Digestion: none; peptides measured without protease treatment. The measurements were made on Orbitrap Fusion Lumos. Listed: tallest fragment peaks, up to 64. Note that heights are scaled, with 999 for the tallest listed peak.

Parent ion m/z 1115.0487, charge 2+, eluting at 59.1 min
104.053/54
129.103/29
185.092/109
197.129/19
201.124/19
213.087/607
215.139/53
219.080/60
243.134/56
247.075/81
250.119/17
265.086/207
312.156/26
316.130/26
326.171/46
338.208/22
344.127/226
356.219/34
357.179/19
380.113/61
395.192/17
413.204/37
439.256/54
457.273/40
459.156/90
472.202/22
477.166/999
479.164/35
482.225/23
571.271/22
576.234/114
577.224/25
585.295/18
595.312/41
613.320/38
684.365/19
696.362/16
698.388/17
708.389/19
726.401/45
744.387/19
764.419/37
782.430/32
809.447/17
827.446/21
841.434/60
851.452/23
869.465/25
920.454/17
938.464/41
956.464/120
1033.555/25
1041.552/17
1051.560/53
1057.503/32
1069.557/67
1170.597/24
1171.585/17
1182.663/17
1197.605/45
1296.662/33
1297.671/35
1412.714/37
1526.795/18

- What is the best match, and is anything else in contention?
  {"ELLTPDLSSLLDDIQVPDMD": "very strong"}

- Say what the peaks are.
  265.086: y2, 380.113: y3, 477.166: y4, 576.234: y5, 243.134: b2, 356.219: b3, 782.430: b7, 869.465: b8, 1182.663: b11, 1412.714: b13, 247.075: y2-H2O, 459.156: y4-H2O, 338.208: b3-H2O, 439.256: b4-H2O, 764.419: b7-H2O, 851.452: b8-H2O, 1051.560: b10-H2O, 215.139: a2, 185.092: internal PD-CO, 197.129: internal VP, 201.124: internal LS, 213.087: internal PD, 312.156: internal VPD, 326.171: internal PDL, 344.127: internal PDM, 357.179: internal DIQ, 413.204: internal PDLS, 472.202: internal DDIQ, 613.320: internal PDLSSL, 104.053: imm. M

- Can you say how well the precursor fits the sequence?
  Error in ppm: +2.6 (calculated m/z 1115.0458).

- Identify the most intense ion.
  For m/z 477.166, the assignment is y4: the last 4 residues (PDMD), charge 1+.